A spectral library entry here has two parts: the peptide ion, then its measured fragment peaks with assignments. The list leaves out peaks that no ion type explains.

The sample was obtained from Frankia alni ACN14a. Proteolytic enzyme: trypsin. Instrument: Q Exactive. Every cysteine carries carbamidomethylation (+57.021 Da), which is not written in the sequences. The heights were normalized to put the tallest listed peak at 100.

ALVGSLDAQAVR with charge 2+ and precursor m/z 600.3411
'1015.553' '35.25' "y10+", '916.485' '100.00' "y9+", '898.471' '4.91' "y9-H2O+", '859.462' '21.55' "y8+", '772.433' '17.52' "y7+", '659.347' '37.35' "y6+", '544.321' '31.47' "y5+", '499.274' '3.43' "y10-H2O++",
'473.284' '6.68' "y4+", '449.738' '3.24' "y9-H2O++", '421.229' '2.75' "y8-H2O++", '410.240' '1.72' "b5-H2O+", '387.185' '2.35' "SLDA internal", '345.226' '6.72' "y3+", '341.222' '3.13' "b4+", '316.151' '3.02' "SLD internal",
'298.140' '2.35' "SLD-H2O internal", '284.197' '7.60' "b3+", '274.186' '3.72' "y2+", '270.180' '1.71' "LVG internal", '244.129' '6.54' "VGS internal", '226.118' '2.91' "VGS-H2O internal", '213.159' '3.88' "LV internal", '201.123' '5.51' "SL internal",
'187.071' '1.12' "DA internal", '185.165' '10.98' "LV-CO internal", '185.129' '86.77' "b2+", '183.113' '2.04' "SL-H2O internal", '175.121' '14.76' "y1+", '173.129' '5.22' "SL-CO internal", '171.113' '1.97' "AV internal", '159.076' '2.17' "DA-CO internal",
'157.134' '69.19' "a2+", '157.097' '10.82' "VG internal", '145.061' '1.10' "GS internal", '143.118' '1.08' "AV-CO internal", '129.103' '4.01' "VG-CO internal", '86.097' '30.42' "imm(L/I)", '84.045' '1.06' "imm(Q-NH3)"
Certainty: high

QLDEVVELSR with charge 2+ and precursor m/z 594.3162
'1059.573' '8.16' "y9+", '946.484' '83.59' "y8+", '928.474' '3.87' "y8-H2O+", '831.461' '30.79' "y7+", '813.445' '7.31' "y7-H2O+", '795.390' '4.90' "b7-H2O+", '702.415' '51.32' "y6+", '603.346' '100.00' "y5+",
'585.311' '94.68' "precursor-H2O++", '568.260' '8.00' "b5-NH3+", '567.282' '4.90' "b5-H2O+", '504.278' '52.20' "y4+", '469.193' '24.82' "b4-NH3+", '468.206' '9.12' "b4-H2O+", '375.235' '27.17' "y3+", '357.175' '5.32' "b3+",
'344.143' '8.39' "DEV internal", '340.150' '27.69' "b3-NH3+", '339.165' '15.94' "b3-H2O+", '262.151' '15.01' "y2+", '245.077' '60.21' "DE internal", '242.150' '13.64' "b2+", '229.117' '11.04' "LD internal", '225.123' '20.40' "b2-NH3+",
'224.139' '21.75' "b2-H2O+", '217.081' '5.42' "DE-CO internal", '214.155' '54.79' "a2+", '201.123' '10.19' "LS internal", '199.144' '4.20' "VV internal", '175.119' '48.49' "y1+", '173.128' '3.88' "LS-CO internal", '171.149' '5.46' "VV-CO internal",
'158.092' '6.63' "y1-NH3+", '157.108' '4.04' "y1-H2O+", '112.087' '5.94' "imm(R-NH3)", '102.055' '15.38' "imm(E)", '101.071' '17.42' "a1+", '88.040' '5.93' "imm(D)", '86.097' '41.97' "imm(L/I)", '84.045' '15.49' "imm(E-H2O)"
Certainty: high

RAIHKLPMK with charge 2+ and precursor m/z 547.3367
'947.558' '5.94' "b8+", '719.467' '84.16' "b6+", '701.461' '10.88' "b6-H2O+", '691.475' '38.18' "a6+", '606.379' '29.60' "b5+", '589.357' '5.52' "b5-NH3+", '538.829' '18.03' "precursor-NH3++", '538.326' '13.32' "precursor-H2O++",
'488.290' '6.66' "y4+", '478.288' '12.73' "b4+", '474.285' '26.65' "b8++", '450.291' '5.89' "a4+", '408.764' '16.24' "b7++", '375.206' '100.00' "y3+", '360.237' '31.37' "b6++", '357.195' '6.25' "y3-H2O+",
'351.232' '18.26' "b6-H2O++", '303.693' '5.33' "b5++", '278.153' '18.26' "y2+", '229.101' '25.54' "PM internal", '201.105' '22.57' "PM-CO internal", '147.113' '36.96' "y1+", '130.087' '5.54' "y1-NH3+", '129.103' '37.04' "y1-H2O+",
'112.087' '3.73' "imm(R-NH3)", '110.071' '15.24' "imm(H)", '84.081' '17.08' "imm(K-NH3)"
Certainty: high